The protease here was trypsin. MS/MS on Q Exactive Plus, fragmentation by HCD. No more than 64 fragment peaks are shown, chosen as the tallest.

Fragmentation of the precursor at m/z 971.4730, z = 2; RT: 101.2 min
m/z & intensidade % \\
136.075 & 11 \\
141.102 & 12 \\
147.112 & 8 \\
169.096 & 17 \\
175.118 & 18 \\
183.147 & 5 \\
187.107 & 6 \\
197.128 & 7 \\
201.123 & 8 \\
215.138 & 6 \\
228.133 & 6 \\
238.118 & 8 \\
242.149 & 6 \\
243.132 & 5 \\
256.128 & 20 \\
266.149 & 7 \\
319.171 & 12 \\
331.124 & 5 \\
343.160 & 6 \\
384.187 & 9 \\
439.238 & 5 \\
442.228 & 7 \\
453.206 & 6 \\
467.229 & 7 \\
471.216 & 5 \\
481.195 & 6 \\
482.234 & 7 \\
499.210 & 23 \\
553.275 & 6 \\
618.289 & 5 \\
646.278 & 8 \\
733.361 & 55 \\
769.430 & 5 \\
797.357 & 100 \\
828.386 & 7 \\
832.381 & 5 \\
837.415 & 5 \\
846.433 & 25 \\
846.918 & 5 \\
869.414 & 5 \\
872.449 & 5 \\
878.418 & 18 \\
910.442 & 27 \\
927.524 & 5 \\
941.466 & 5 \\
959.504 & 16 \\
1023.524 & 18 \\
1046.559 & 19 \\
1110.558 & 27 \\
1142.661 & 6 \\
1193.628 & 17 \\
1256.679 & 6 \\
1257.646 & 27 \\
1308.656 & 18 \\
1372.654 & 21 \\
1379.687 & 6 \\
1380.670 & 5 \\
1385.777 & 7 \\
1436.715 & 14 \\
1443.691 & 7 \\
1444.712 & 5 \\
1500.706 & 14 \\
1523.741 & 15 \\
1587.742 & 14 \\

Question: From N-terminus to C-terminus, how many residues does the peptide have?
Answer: 19 residues long.

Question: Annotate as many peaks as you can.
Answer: 175.12 is y1, 319.17 is y3, 482.23 is y4, 553.28 is y5, 797.36 is y7, 910.44 is y8, 1023.52 is y9, 1110.56 is y10, 1372.65 is y12, 1443.69 is y13, 1500.71 is y14, 1587.74 is y15, 878.42 is y17 2+, 187.11 is b2, 442.23 is b5, 832.38 is b9, 733.36 is y7-CH4SO, 1046.56 is y10-CH4SO, 1193.63 is y11-CH4SO, 1308.66 is y12-CH4SO, 1379.69 is y13-CH4SO, 1436.72 is y14-CH4SO, 1523.74 is y15-CH4SO, 869.41 is y17-H2O 2+, 169.10 is b2-H2O, 266.15 is b3-H2O, 201.12 is SL internal, 238.12 is SPA-H2O internal, 256.13 is SPA internal, 331.12 is SGAD internal, 343.16 is SPAS internal, 384.19 is PASGA internal, 499.21 is PASGAD internal, 136.08 is imm. Y

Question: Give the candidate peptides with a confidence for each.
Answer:
1) VSPASGADFSLLPM(+15.99)AYGSR, probability 99%

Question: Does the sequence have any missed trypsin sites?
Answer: Zero.